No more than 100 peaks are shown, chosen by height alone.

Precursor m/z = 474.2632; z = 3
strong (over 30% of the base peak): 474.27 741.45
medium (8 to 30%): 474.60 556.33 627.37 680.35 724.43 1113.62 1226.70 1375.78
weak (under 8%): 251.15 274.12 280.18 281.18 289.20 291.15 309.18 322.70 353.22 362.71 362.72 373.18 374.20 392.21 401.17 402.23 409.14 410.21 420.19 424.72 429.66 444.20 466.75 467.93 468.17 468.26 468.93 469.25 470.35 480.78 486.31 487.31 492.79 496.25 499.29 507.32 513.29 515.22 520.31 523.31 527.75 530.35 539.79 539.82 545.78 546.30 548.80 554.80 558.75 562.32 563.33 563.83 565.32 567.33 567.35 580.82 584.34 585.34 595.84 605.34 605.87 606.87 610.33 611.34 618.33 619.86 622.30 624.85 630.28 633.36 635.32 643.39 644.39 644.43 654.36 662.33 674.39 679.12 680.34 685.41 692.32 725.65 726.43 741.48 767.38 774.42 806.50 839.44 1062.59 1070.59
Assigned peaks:
ion	m/z
a2	280.18
y5 2+	322.70
y6-NH3 2+	362.71
b7 2+	424.72
p 3+	474.27
p 3+ isotope	474.60
y8 2+	492.79
b9 2+	545.78
y9-NH3 2+	548.80
y4-NH3	556.33
b4	565.32
y10-NH3 2+	605.34
y5-NH3	627.37
b5-H2O	662.33
b5	680.34
y6-NH3	724.43
y6	741.45
y7-NH3	839.44
y9	1113.62
y10	1226.70
Ranked matches:
1. [Carbamidomethyl]-HIEKDPALERR (70%)
2. H[Carbamidomethyl]IEKDPALERR (20%)
The site of the modification is ambiguous.
Observed mass: 1419.768 Da

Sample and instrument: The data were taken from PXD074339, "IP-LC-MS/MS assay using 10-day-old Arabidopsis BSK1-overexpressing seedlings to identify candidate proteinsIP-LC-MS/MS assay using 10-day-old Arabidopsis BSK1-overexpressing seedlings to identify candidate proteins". The biological material was derived from Arabidopsis thaliana. Digestion of the proteins employed trypsin. Spectra were acquired by CID fragmentation; the instrument was timsTOF Pro.